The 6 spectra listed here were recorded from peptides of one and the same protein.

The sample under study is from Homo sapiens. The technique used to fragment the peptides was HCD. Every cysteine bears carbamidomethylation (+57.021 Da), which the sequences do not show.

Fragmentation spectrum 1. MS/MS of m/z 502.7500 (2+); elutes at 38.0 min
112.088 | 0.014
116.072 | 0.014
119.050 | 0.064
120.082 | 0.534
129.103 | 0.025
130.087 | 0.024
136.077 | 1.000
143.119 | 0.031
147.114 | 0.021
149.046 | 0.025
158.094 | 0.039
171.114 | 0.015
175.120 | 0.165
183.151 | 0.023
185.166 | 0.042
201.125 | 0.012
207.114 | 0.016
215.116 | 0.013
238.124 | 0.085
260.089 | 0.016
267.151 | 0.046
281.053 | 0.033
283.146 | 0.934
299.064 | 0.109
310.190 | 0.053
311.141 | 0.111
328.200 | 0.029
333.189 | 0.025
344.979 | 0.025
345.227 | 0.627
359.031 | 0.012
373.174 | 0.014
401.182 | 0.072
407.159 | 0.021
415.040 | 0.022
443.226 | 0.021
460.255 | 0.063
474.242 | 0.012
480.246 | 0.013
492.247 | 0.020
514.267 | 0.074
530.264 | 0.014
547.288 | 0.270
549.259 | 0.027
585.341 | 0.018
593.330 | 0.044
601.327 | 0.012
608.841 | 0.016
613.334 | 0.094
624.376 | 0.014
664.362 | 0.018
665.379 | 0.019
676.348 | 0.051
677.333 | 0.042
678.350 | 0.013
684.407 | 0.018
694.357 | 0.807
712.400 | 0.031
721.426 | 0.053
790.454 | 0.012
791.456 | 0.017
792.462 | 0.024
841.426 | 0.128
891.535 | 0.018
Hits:
  YFFSDGIR - 99%
Ion assignments:
175.120,y1
345.227,y3
460.255,y4
547.288,y5
694.357,y6
841.426,y7
311.141,b2
158.094,y1-NH3
328.200,y3-NH3
443.226,y4-NH3
530.264,y5-NH3
676.348,y6-H2O
677.333,y6-NH3
283.146,a2
143.119,internal GI-CO
171.114,internal GI
260.089,internal SDG
373.174,internal SDGI
407.159,internal FSDG
112.088,R-NH3 immonium
120.082,F immonium
136.077,Y immonium

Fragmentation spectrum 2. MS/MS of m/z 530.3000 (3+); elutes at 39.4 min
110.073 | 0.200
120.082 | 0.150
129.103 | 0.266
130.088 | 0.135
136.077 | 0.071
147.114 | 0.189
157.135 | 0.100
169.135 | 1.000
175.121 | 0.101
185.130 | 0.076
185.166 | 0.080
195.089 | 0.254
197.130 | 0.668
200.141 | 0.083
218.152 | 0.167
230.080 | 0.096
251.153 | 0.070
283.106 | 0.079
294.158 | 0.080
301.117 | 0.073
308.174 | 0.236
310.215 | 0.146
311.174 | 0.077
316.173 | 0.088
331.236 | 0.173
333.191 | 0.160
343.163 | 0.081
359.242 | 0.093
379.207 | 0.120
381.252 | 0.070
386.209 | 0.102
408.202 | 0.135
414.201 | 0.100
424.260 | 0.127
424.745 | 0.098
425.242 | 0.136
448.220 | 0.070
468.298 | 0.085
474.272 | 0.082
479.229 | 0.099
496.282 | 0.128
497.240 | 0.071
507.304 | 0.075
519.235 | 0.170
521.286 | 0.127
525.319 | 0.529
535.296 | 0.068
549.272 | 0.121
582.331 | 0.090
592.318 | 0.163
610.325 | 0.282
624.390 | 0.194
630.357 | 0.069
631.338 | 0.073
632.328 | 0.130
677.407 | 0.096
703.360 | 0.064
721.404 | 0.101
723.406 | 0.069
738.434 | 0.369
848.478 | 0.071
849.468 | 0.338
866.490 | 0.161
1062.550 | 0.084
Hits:
  PVIADGGIQNVGHIAK - 90%
Ion assignments:
147.114,y1
218.152,y2
331.236,y3
468.298,y4
525.319,y5
624.390,y6
738.434,y7
866.490,y8
197.130,b2
310.215,b3
381.252,b4
496.282,b5
610.325,b7
723.406,b8
129.103,y1-H2O
130.088,y1-NH3
200.141,y2-H2O
721.404,y7-NH3
849.468,y8-NH3
425.242,y8-NH3(2+)
631.338,y13-H2O(2+)
535.296,b6-H2O
592.318,b7-H2O
169.135,a2
582.331,a7
157.135,internal IA-CO
185.130,internal IA
195.089,internal GH
230.080,internal DGG
251.153,internal HI
294.158,internal VGH
301.117,internal ADGG
308.174,internal GHI
343.163,internal DGGI
408.202,internal NVGH
110.073,H immonium

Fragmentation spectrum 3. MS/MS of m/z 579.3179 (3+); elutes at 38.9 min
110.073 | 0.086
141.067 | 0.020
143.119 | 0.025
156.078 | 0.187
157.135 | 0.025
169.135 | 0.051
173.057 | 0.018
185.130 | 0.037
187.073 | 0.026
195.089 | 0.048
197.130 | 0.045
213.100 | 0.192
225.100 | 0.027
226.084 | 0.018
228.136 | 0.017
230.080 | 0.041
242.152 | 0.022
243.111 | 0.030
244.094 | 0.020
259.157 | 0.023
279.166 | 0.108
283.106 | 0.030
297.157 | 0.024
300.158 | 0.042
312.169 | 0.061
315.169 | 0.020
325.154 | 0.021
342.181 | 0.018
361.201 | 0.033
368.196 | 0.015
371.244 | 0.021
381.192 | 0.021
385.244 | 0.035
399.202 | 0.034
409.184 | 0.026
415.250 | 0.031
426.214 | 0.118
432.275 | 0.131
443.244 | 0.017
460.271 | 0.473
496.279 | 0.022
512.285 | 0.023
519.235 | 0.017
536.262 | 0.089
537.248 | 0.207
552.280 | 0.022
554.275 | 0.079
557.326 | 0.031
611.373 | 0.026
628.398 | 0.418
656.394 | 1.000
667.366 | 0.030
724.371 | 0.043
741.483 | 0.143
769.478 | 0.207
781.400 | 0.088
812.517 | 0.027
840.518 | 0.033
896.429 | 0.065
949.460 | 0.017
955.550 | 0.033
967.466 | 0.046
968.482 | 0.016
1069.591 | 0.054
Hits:
  RFGVPVIADGGIQNVGH - 99%
Ion assignments:
156.078,y1
213.100,y2
312.169,y3
426.214,y4
554.275,y5
667.366,y6
781.400,y8
896.429,y9
967.466,y10
361.201,b3
460.271,b4
557.326,b5
279.166,b5(2+)
656.394,b6
769.478,b7
385.244,b7(2+)
840.518,b8
955.550,b9
1069.591,b11
195.089,y2-H2O
409.184,y4-NH3
537.248,y5-NH3
949.460,y10-H2O
443.244,b4-NH3
432.275,a4
628.398,a6
741.483,a7
812.517,a8
157.135,internal IA-CO
169.135,internal VP-CO
173.057,internal DG
185.130,internal IA
187.073,internal AD
197.130,internal VP
228.136,internal GGI
230.080,internal DGG
242.152,internal IQ
243.111,internal QN
244.094,internal ADG
300.158,internal IAD
342.181,internal QNV
399.202,internal QNVG
496.279,internal PVIAD
110.073,H immonium

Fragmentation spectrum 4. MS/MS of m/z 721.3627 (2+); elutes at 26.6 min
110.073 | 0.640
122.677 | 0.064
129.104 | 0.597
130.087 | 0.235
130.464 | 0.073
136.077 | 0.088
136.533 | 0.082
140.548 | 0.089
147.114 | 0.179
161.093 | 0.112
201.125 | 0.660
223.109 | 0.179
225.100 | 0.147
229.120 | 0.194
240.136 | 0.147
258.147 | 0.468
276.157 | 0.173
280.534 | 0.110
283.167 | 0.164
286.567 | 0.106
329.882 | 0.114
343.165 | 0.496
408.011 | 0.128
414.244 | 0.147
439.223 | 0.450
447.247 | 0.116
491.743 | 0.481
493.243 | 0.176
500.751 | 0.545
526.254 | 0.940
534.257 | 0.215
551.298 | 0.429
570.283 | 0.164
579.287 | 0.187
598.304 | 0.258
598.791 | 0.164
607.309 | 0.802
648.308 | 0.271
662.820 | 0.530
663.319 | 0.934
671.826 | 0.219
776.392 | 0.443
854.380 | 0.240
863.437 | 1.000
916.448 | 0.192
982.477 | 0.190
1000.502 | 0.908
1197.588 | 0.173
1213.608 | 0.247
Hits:
  VEGGVHSLHSYEK - 99%
Ion assignments:
147.114,y1
276.157,y2
439.223,y3
526.254,y4
663.319,y5
776.392,y6
863.437,y7
1000.502,y8
500.751,y8(2+)
1213.608,y11
607.309,y11(2+)
671.826,y12(2+)
229.120,b2
343.165,b4
579.287,b6
648.308,b12(2+)
129.104,y1-H2O
130.087,y1-NH3
982.477,y8-H2O
491.743,y8-H2O(2+)
570.283,y10-NH3(2+)
598.304,y11-H2O(2+)
598.791,y11-NH3(2+)
662.820,y12-H2O(2+)
493.243,b10-H2O(2+)
201.125,a2
258.147,a3
551.298,a6
225.100,internal HS
110.073,H immonium
136.077,Y immonium

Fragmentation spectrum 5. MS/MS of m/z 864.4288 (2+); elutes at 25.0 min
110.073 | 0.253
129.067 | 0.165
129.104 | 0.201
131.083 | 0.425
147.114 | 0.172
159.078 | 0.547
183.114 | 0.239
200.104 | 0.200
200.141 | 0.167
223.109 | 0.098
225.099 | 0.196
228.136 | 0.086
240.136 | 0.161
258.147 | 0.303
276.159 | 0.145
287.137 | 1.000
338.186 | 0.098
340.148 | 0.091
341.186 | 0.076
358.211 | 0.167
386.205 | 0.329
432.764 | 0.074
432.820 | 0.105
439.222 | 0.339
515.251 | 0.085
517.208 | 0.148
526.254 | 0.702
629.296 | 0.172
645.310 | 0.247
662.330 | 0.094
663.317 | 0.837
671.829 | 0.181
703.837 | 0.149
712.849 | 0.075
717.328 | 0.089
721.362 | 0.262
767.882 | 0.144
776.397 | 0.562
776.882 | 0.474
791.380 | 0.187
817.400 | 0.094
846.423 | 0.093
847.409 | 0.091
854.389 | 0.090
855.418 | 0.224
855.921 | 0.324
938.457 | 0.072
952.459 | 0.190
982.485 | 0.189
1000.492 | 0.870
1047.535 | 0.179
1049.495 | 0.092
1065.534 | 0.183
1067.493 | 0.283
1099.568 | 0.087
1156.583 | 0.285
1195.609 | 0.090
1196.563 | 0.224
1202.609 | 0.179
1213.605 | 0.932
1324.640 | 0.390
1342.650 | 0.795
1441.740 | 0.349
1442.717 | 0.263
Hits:
  SAQVEGGVHSLHSYEK - 99%
Ion assignments:
147.114,y1
276.159,y2
439.222,y3
526.254,y4
663.317,y5
776.397,y6
1000.492,y8
1099.568,y9
1156.583,y10
1213.605,y11
1342.650,y12
671.829,y12(2+)
721.362,y13(2+)
159.078,b2
287.137,b3
386.205,b4
515.251,b5
629.296,b7
952.459,b10
1065.534,b11
1202.609,b12
791.380,b15(2+)
129.104,y1-H2O
258.147,y2-H2O
982.485,y8-H2O
1324.640,y12-H2O
712.849,y13-NH3(2+)
776.882,y14-NH3(2+)
847.409,b9-H2O
1047.535,b11-H2O
131.083,a2
358.211,a4
855.418,parent-H2O(2+)
855.921,parent-NH3(2+)
200.104,internal AQ
200.141,internal QV-CO
225.099,internal HS
228.136,internal QV
338.186,internal HSL
517.208,internal HSYE
110.073,H immonium

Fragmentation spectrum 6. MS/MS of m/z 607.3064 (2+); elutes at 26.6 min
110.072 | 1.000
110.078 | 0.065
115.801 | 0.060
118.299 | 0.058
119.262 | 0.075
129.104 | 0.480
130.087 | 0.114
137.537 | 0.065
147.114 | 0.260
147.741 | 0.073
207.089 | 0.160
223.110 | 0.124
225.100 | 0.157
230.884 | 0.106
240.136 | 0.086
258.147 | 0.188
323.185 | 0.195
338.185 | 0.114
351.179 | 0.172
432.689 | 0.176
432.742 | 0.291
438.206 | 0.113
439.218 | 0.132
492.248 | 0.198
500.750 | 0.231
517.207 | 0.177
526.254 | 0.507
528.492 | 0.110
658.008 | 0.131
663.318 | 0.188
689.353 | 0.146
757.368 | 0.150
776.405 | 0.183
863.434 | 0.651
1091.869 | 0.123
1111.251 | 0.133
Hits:
  GGVHSLHSYEK - 99%
Ion assignments:
147.114,y1
439.218,y3
526.254,y4
663.318,y5
776.405,y6
863.434,y7
500.750,y8(2+)
351.179,b4
438.206,b5
129.104,y1-H2O
130.087,y1-NH3
258.147,y2-H2O
323.185,a4
207.089,internal HS-H2O
225.100,internal HS
338.185,internal HSL
517.207,internal HSYE
110.072,H immonium

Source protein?
Inosine-5'-monophosphate dehydrogenase 2 (IMPDH2, P12268).

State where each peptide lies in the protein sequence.
RFGVPVIADGGIQNVGH (356-372), PVIADGGIQNVGHIAK (360-375), YFFSDGIR (400-407), SAQVEGGVHSLHSYEK (496-511), VEGGVHSLHSYEK (499-511), GGVHSLHSYEK (501-511).

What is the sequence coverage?
Coverage: 44 of 514 residues, 9%.